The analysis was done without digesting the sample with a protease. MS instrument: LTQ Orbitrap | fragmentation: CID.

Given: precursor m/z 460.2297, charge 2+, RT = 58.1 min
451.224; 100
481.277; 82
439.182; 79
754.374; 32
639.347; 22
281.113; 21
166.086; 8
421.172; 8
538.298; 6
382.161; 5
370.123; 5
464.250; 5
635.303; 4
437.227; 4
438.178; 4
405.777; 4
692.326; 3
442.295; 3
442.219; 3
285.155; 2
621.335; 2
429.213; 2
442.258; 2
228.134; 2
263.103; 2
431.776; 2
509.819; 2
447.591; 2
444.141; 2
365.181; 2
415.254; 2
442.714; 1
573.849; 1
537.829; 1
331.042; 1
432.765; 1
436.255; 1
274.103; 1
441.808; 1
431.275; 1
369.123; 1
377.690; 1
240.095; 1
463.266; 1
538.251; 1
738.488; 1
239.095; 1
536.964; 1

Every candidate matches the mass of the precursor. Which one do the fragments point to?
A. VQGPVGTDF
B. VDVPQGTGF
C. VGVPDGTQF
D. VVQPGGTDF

(A)
Matched b and y ions stand at 13 for A, 2 for B, 2 for C and 8 for D.

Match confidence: 98%
Interpreted peaks: 166.086 y1 | 281.113 y2 | 382.161 y3 | 439.182 y4 | 538.251 y5 | 635.303 y6 | 692.326 y7 | 228.134 b2 | 285.155 b3 | 481.277 b5 | 538.298 b6 | 639.347 b7 | 754.374 b8 | 263.103 y2-H2O | 421.172 y4-H2O | 365.181 b4-NH3 | 463.266 b5-H2O | 464.250 b5-NH3 | 621.335 b7-H2O | 451.224 prec-H2O++ | 274.103 internal-GTD